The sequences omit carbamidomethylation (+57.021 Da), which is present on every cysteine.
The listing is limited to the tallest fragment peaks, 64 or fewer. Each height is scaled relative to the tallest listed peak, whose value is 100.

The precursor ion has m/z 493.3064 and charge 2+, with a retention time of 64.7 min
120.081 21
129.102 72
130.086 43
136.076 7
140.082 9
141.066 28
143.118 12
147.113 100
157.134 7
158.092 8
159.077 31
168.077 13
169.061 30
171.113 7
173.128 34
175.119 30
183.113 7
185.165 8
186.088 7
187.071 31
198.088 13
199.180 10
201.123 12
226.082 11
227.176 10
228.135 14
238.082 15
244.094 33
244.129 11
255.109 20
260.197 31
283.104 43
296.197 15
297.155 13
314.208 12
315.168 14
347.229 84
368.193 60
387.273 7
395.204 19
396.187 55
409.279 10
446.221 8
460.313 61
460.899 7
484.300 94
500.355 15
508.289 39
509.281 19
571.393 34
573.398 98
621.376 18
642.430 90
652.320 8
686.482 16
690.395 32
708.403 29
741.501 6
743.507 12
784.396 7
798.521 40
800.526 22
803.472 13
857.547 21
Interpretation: QGGGLLLSIK, 0.99
Mods: none
Elemental formula: C44H80N12O13
Precursor error: +1.5 ppm
Bonds covered: 9 of 9
Annotated peaks:
- y1, 147.113
- y2, 260.197
- y3, 347.229
- y4, 460.313
- y5, 573.398
- y6, 686.482
- y7, 743.507
- y8, 800.526
- y9, 857.547
- b2, 186.088
- y1-H2O, 129.102
- y1-NH3, 130.086
- b2-H2O, 168.077
- b2-NH3, 169.061
- b3-NH3, 226.082
- b4-NH3, 283.104
- b5-H2O, 395.204
- b5-NH3, 396.187
- b6-H2O, 508.289
- b7-H2O, 621.376
- b8-H2O, 708.403
- a2, 158.092
- parent-H2O++, 484.300
- int. GL-CO, 143.118
- int. GL, 171.113
- int. LS-CO, 173.128
- int. LS-H2O, 183.113
- int. LL-CO, 199.180
- int. LS, 201.123
- int. LL, 227.176
- int. GGL, 228.135
- int. LLS-H2O, 296.197
- int. LLS, 314.208

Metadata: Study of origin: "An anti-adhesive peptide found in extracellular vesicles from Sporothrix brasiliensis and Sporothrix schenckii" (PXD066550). Sampled organism(s): Sporothrix sp. The proteins underwent trypsin digestion. Instrument used: Orbitrap Exploris 480. Fragmentation used: HCD.